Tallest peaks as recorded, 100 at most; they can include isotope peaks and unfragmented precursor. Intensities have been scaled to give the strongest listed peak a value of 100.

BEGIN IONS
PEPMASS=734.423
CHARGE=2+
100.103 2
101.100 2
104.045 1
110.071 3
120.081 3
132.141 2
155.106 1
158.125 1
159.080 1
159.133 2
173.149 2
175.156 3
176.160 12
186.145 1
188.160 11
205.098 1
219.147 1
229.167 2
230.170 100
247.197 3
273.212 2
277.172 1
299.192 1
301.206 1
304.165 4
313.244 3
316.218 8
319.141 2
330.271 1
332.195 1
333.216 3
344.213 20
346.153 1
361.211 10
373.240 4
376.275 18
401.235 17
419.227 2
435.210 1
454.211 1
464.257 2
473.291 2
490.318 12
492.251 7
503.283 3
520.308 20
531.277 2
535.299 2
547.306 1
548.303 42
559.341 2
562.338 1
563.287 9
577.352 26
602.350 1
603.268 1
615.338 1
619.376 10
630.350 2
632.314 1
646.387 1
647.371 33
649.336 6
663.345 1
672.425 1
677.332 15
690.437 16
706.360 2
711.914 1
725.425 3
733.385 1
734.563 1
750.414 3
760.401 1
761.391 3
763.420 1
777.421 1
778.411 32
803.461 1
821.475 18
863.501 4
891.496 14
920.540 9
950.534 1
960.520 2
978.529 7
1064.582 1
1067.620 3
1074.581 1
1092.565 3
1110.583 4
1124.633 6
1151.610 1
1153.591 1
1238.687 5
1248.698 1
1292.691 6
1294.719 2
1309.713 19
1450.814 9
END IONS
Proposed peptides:
  [+229.1629]-NGFVMLSNK[+229.1629], very high
Calculated mass: 1466.8321 Da
Explained intensity: 71%
Cleavages seen: 8 of 8
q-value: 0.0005
Observed mass: 1466.831 Da
Stretches of unproven order: none
Fragment ions:
120.081: Imm-F
205.098: int GF
230.170: cleaved tag
304.165: int GFV
316.218: a1
344.213: b1
373.240: a2
376.275: y1
401.235: b2
473.291: y2-NH3
490.318: y2
520.308: a3
531.277: b3-NH3
548.303: b3
559.341: y3-H2O
577.352: y3
619.376: a4
630.350: b4-NH3
647.371: b4
672.425: y4-H2O
690.437: y4
750.414: a5
760.401: b5-H2O
761.391: b5-NH3
778.411: b5
803.461: y5-H2O
821.475: y5
863.501: a6
891.496: b6
920.540: y6
950.534: a7
960.520: b7-H2O
978.529: b7
1064.582: a8
1067.620: y7
1092.565: b8
1124.633: y8

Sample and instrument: Origin (species): Homo sapiens. Conditions of this sample: material: secretome (cell culture supernatant). Peptides were produced with trypsin as the protease. Acquisition was done on Q Exactive.